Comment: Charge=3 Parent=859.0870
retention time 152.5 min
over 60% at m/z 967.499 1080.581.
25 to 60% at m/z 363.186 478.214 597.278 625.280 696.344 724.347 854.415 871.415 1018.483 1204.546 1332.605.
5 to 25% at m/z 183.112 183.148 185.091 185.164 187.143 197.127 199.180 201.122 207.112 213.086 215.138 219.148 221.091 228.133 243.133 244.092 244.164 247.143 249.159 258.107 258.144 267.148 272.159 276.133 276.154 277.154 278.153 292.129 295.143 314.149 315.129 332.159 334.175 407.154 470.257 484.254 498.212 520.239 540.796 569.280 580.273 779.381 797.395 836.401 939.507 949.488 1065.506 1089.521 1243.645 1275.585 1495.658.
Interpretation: GMATHVVTGILYGADAFFVFDSEK [very strong, 99%]
PTMs: none; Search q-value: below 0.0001; Measured neutral mass: 2574.239 Da
Assignments: 967.499 b10 | 1080.581 b11 | 871.415 y7 | 625.280 y5 | 1018.483 y8 | 1332.605 y12 | 854.415 b9 | 724.347 y6 | 1204.546 y10 | 363.186 y3 | 597.278 b6 | 696.344 b7 | 478.214 y4 | 1089.521 y9 | 407.154 int. YGAD | 1495.658 y13 | 221.091 int. YG | 249.159 int. LY-CO | 797.395 b8 | 939.507 a10 | 1275.585 y11 | 244.092 int. GAD | 836.401 b9-H2O | 569.280 a6 | 258.107 int. ADA | 258.144 y2-H2O | 277.154 int. LY | 219.148 int. FV-CO | 276.154 y2 | 1243.645 b12 | 201.122 int. VT | 498.212 b5 | 334.175 int. LYG | 315.129 int. GADA | 295.143 int. FF | 540.796 b11 2+ | 183.112 int. VT-H2O | 484.254 b10 2+ | 292.129 int. YGA | 779.381 b16 2+ | 272.159 int. TGI | 247.143 int. FV | 949.488 b10-H2O | 267.148 int. FF-CO

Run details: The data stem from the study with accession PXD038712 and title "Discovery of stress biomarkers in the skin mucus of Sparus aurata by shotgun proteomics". The sample was prepared from Sparus aurata. Protein digestion was performed with trypsin. Instrument = Q Exactive.